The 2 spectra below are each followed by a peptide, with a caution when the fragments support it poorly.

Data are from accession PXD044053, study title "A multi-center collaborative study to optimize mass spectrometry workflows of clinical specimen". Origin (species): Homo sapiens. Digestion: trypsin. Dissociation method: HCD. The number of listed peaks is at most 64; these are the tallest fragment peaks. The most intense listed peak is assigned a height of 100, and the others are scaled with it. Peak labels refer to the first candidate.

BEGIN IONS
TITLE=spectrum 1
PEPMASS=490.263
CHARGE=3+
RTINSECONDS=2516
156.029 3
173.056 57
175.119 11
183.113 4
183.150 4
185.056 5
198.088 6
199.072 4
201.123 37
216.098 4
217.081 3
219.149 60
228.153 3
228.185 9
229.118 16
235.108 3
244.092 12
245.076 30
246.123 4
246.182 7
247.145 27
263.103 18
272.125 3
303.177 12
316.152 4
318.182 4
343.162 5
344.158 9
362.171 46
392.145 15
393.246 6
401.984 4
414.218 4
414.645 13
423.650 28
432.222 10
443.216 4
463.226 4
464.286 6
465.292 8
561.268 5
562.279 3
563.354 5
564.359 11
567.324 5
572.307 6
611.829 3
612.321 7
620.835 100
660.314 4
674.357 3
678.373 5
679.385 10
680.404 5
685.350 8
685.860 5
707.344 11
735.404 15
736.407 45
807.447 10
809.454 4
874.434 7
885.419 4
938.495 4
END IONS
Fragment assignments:
- 175.12: y1
- 201.12: a2
- 229.12: b2
- 272.13: y5-H2O++
- 303.18: y3
- 432.22: y4
- 443.22: AELQ(deam) internal
- 561.27: y5
- 567.32: PLRAE internal
- 572.31: y10++
- 611.83: y11-H2O++
- 612.32: b11++
- 620.84: y11++
- 674.36: y6
- 685.35: y12++
- 874.43: y8
Candidates, best first:
  VEPLRAELQ(deam)EGAR, 99%
Cleavages seen: 10 of 12; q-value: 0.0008

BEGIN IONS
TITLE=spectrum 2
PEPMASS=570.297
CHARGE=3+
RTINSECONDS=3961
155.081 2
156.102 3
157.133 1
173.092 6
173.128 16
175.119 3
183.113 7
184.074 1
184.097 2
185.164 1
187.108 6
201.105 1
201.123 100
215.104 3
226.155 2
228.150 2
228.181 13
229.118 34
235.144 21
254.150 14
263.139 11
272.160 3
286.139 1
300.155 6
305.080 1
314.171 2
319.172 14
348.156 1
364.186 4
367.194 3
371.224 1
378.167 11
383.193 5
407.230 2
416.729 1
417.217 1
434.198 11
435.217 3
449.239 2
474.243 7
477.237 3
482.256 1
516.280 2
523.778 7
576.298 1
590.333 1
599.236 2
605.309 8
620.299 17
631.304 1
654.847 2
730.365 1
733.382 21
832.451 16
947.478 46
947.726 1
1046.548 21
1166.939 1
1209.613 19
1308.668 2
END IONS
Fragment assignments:
- 155.08: AT-H2O internal
- 173.09: AT internal
- 175.12: y1
- 187.11: VD-CO internal
- 201.12: a2
- 215.10: VD internal
- 229.12: b2
- 235.14: VY-CO internal
- 263.14: VY internal
- 272.16: a3
- 300.16: b3
- 314.17: VDV internal
- 319.17: y3
- 364.19: TVY internal
- 367.19: y6++
- 378.17: YVD internal
- 383.19: b4-H2O
- 416.73: y7++
- 434.20: y4
- 474.24: y8++
- 477.24: VYVD internal
- 482.26: b5-H2O
- 523.78: y9++
- 605.31: y10++
- 620.30: y5
- 654.85: y11++
- 730.37: b13-H2O++
- 733.38: y6
- 832.45: y7
- 947.48: y8
- 1046.55: y9
- 1209.61: y10
- 1308.67: y11
Candidates, best first:
  DLATVYVDVLK(cm)DSGR, 75%